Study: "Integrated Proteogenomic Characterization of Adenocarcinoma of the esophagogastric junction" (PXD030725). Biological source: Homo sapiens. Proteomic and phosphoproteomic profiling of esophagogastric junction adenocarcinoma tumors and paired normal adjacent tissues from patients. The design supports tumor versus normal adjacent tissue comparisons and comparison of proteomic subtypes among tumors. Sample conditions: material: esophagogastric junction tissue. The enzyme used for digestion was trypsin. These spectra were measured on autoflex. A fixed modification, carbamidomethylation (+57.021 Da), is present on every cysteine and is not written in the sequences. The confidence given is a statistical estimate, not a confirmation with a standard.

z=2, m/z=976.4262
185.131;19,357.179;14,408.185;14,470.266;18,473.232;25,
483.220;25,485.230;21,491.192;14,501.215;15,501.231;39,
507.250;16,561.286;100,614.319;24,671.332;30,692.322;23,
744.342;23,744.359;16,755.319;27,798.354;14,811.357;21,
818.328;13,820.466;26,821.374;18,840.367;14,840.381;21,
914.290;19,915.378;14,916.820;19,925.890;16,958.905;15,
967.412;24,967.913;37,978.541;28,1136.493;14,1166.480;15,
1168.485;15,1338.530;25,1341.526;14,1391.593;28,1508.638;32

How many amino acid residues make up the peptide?
Its length is 19 residues.

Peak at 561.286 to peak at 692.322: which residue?
The gap is 131.036, which matches methionine (M), residue mass 131.040.

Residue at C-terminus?
It is lysine (K).

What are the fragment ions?
561.286 -> y5 | 692.322 -> y6 | 821.374 -> y7 | 1166.480 -> y10 | 1338.530 -> y12 | 1508.638 -> y14 | 811.357 -> y15^2+ | 501.231 -> b6 | 614.319 -> b7 | 671.332 -> b8 | 483.220 -> b6-H2O | 473.232 -> a6 | 967.412 -> precursor-H2O^2+ | 967.913 -> precursor-NH3^2+

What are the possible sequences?
1. SDAGLGLGDETDEMPSTEK [almost certain]

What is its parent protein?
Filamin-C (FLNC, Q14315), residues 8 to 26.